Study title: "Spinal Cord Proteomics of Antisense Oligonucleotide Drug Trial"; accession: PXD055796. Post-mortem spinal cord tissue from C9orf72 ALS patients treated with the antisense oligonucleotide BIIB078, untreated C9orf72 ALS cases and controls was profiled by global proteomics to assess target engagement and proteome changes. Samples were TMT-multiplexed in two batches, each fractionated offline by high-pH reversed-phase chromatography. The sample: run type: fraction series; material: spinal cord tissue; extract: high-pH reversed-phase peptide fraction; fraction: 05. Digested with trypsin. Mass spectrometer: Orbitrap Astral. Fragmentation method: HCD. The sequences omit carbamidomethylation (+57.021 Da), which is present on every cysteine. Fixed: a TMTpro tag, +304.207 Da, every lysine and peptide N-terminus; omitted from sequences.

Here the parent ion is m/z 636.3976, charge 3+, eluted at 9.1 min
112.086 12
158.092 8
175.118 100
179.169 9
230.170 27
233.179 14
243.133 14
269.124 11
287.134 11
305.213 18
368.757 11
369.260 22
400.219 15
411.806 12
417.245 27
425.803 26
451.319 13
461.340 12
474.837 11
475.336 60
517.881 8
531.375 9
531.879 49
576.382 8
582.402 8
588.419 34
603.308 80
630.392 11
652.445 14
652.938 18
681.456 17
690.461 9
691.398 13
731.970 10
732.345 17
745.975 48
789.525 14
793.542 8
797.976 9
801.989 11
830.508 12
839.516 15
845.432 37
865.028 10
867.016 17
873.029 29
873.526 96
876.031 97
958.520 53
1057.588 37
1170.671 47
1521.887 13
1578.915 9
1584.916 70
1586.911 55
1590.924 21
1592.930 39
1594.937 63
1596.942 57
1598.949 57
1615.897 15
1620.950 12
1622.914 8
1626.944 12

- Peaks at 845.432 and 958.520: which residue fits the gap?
  The two peaks differ by 113.088; this matches leucine or isoleucine (L/I), residue mass 113.084.

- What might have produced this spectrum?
  1) KLVILEGELER (0.99)

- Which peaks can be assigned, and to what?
  imm. R-NH3 = 112.086, y1-NH3 = 158.092, y1 = 175.118, int. LE = 243.133, y2-NH3 = 287.134, whole tag = 305.213, b1(2+) = 369.260, y3-NH3 = 400.219, y3 = 417.245, b2(2+) = 425.803, b3(2+) = 475.336, b4(2+) = 531.879, b5(2+) = 588.419, y5 = 603.308, precursor-H2O(3+) = 630.392, b6(2+) = 652.938, b7(2+) = 681.456, y6 = 732.345, b8(2+) = 745.975, y7 = 845.432, y8 = 958.520, y9 = 1057.588, y10 = 1170.671

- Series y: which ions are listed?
  y1, y3, y5, y6, y7, y8, y9 and y10.